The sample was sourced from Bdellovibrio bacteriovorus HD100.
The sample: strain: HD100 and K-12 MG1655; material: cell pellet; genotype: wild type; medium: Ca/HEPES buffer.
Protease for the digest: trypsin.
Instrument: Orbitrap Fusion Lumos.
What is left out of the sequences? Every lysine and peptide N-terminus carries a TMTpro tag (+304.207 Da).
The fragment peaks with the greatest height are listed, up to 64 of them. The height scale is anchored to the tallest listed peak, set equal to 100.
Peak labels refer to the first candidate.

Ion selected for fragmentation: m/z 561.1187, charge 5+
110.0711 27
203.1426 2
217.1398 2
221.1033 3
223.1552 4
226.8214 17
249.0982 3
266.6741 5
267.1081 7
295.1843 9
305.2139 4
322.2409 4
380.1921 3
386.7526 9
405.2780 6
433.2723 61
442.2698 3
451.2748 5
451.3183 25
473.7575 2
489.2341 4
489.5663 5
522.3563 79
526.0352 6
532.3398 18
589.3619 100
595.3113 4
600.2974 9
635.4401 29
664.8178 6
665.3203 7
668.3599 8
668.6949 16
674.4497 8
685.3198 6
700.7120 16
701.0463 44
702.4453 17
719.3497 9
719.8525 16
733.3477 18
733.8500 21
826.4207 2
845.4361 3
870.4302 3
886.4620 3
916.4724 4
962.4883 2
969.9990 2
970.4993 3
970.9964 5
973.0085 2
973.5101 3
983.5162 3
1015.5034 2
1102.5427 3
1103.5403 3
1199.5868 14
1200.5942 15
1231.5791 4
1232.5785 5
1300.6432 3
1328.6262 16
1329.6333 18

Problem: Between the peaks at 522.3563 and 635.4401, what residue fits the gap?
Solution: The difference is 113.0838, which corresponds to leucine or isoleucine (L/I), residue mass 113.0841.

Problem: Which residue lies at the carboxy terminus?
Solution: That is lysine (K).

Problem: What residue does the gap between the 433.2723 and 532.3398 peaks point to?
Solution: Between the peaks lies a gap of 99.0675, matching valine (V), for which the residue mass is 99.0684.

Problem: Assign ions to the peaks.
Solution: 451.3183 -> y1, 522.3563 -> y2, 635.4401 -> y3, 386.7526 -> y4^2+, 451.2748 -> y5^2+, 668.3599 -> y15^3+, 700.7120 -> y16^3+, 433.2723 -> b1, 532.3398 -> b2, 589.3619 -> b3, 702.4453 -> b4, 442.2698 -> y5-18^2+, 405.2780 -> a1, 674.4497 -> a4, 249.0982 -> internal EH-18, 267.1081 -> internal EH, 380.1921 -> internal EHI, 110.0711 -> immonium H, 305.2139 -> tag ion, 668.6949 -> y15^3+ 13C

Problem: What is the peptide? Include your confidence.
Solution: QVGIPSELRTEGLTDEHIAK
Match probability: 0.99

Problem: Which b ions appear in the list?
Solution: b1, b2, b3 and b4.

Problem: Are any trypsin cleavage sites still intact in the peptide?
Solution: Count: 1. Location: after R9.

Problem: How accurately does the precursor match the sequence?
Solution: Calc. m/z 561.1189, error -0.3 ppm.